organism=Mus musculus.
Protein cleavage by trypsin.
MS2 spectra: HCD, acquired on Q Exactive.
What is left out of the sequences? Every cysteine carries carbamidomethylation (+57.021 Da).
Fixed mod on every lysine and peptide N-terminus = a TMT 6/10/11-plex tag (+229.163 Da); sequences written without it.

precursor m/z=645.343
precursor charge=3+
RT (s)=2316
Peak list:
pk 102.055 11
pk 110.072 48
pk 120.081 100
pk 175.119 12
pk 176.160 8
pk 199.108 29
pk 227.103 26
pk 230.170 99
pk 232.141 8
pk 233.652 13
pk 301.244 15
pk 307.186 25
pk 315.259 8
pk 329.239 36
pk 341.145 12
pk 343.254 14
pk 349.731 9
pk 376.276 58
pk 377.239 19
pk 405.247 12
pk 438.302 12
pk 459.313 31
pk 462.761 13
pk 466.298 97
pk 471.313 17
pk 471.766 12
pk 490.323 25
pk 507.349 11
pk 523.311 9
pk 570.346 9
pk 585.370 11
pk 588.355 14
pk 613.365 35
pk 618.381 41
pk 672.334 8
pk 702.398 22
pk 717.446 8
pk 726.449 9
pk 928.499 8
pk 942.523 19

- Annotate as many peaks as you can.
  y1 (376.276); y2 (523.311); b1 (329.239); b2 (466.298); b2^2 (233.652); b3 (613.365); b3^2 (307.186); b4 (726.449); b6 (942.523); b6^2 (471.766); y2-CH4SO (459.313); y3-CH4SO (588.355); y4-CH4SO (702.398); y6-CH4SO (928.499); b5-H2O^2 (405.247); b6-H2O^2 (462.761); a1 (301.244); a2 (438.302); a3 (585.370); int PE-CO (199.108); int PE (227.103); int PEN (341.145); immonium E (102.055); immonium H (110.072); immonium F (120.081); intact tag (230.170)

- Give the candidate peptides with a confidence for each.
  VHFLTDPENEM[Oxidation]K (0.99)

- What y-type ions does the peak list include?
  y1 and y2.

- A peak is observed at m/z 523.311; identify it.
  m/z 523.311 is assigned as y2, that is, the last 2 residues (MK), charge 1+.

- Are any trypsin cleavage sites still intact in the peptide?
  It has none.

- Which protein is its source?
  Tumor necrosis factor alpha-induced protein 3 (Tnfaip3, Q60769), residues 288 to 299.